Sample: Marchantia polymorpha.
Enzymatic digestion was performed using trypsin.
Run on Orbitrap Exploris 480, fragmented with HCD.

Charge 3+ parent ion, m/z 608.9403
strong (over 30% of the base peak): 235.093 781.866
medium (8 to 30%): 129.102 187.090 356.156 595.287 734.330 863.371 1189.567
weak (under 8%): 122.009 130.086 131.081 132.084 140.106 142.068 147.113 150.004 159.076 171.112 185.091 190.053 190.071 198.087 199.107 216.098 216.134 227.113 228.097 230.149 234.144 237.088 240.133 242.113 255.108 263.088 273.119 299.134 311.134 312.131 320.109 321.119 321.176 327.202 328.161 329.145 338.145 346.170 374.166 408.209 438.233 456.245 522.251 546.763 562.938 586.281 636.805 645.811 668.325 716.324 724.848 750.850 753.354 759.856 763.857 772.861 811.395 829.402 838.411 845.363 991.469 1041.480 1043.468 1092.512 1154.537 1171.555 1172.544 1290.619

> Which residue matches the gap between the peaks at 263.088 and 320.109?
Here the gap is 57.021, a match for glycine (G) with its residue mass of 57.021.

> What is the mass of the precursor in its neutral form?
M = (m/z − 1.00728) × 3 = 1823.799 Da.

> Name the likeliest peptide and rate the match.
C(+45.99)IGGGTTPTKEPDNSSSK, high, 99%

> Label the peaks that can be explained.
- a1, 122.009
- y1-18, 129.102
- y1-17, 130.086
- int GT-28, 131.081
- y1, 147.113
- int GT, 159.076
- int IG, 171.112
- int GGT-18, 198.087
- int TP, 199.107
- int GGT, 216.098
- y2-18, 216.134
- int TK, 230.149
- y2, 234.144
- a2, 235.093
- b2, 263.088
- int GGGT, 273.119
- b3, 320.109
- y3, 321.176
- int PTK, 327.202
- y4, 408.209
- int PTKE, 456.245
- y5, 522.251
- y10^2, 546.763
- y11-18^2, 586.281
- y11^2, 595.287
- y12-18^2, 636.805
- y12^2, 645.811
- int PTKEPD, 668.325
- y7-18, 716.324
- y14^2, 724.848
- y7, 734.330
- y15^2, 753.354
- y16-18^2, 772.861
- y16^2, 781.866
- y17-18^2, 829.402
- y17^2, 838.411
- y8-18, 845.363
- y8, 863.371
- y9, 991.469
- y10, 1092.512
- y11-18, 1171.555
- y11-17, 1172.544
- y11, 1189.567
- y12, 1290.619

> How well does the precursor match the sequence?
Calc. m/z 608.9416, error -2.1 ppm.

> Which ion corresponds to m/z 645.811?
The peak at m/z 645.811 belongs to y12^2, i.e. the last 12 residues (TPTKEPDNSSSK), charge 2+.